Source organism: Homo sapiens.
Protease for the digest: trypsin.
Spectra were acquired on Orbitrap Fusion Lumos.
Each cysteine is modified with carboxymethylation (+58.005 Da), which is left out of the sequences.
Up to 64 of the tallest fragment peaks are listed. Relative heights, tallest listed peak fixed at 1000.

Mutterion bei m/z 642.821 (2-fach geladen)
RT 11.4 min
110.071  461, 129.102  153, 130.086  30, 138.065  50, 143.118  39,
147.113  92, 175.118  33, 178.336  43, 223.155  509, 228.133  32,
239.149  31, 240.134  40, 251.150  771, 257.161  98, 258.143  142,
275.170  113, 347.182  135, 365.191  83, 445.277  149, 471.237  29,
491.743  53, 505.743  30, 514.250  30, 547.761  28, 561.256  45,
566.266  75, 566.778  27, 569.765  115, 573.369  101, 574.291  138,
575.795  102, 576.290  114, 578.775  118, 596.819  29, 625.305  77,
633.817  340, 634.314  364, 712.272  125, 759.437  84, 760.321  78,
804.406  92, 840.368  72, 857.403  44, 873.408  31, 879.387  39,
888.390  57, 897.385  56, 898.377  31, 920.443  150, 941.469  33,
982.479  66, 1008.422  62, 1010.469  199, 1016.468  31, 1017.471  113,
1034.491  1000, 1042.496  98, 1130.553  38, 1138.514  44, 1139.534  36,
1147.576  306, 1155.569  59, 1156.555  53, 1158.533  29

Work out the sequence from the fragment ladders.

The precursor sits at m/z 642.821 with charge 2+, so the neutral mass is 1283.627 Da.

y series, C-terminal residue first, counted from water plus a proton (19.018):
y1 147.113: +128.095 = K
y2 275.170: +128.057 = Q
y4 445.277: +170.107 = maybe A + V, or G + L/I; order not shown
y5 573.369: +128.092 = K
y ion 759.437: +186.068 = maybe W, or A + D, or E + G; order not shown
y ion 920.443: +161.006 = C(+58.01)
y ion 1034.491: +114.048 = N
y ion 1147.576: +113.085 = L/I
Step from the last y ion to MH+: 137.06 = H

b series | from N-terminus | start H+ (1.007):
b2 251.150: +250.143 = maybe H + L/I; order not shown
b3 365.191: +114.041 = N
b ion 712.272: +347.081 = maybe C(+58.01) + W; order not shown
b ion 840.368: +128.096 = K
b ion 897.385: +57.017 = G
b ion 1010.469: +113.084 = L/I
b ion 1138.514: +128.045 = Q
Step from the final b ion to the whole peptide (MH+ - H2O): 128.11 = K

Result: HLNC<186.068>KGLQK, incomplete where a mass is shown. Mass does not tell L from I, so L stands for either.

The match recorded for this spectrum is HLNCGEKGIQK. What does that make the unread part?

- GE: calculated 186.064, observed 186.068
The peptide's calculated mass is 1283.629 Da.

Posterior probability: 99%
Labelled peaks: 110.071 [imm(H)], 129.102 [y1-H2O], 130.086 [y1-NH3], 147.113 [y1], 223.155 [a2], 228.133 [internal-LN], 251.150 [b2], 257.161 [y2-H2O], 258.143 [y2-NH3], 275.170 [y2], 347.182 [b3-H2O], 365.191 [b3], 445.277 [y4], 505.743 [b9++], 561.256 [b10-NH3++], 569.765 [b10++], 573.369 [y5], 574.291 [y10++], 633.817 [precursor-H2O++], 634.314 [precursor-NH3++], 712.272 [b6], 759.437 [y7], 840.368 [b7], 879.387 [b8-H2O], 897.385 [b8], 920.443 [y8], 982.479 [a9], 1010.469 [b9], 1016.468 [y9-H2O], 1017.471 [y9-NH3], 1034.491 [y9], 1130.553 [y10-NH3], 1138.514 [b10], 1147.576 [y10]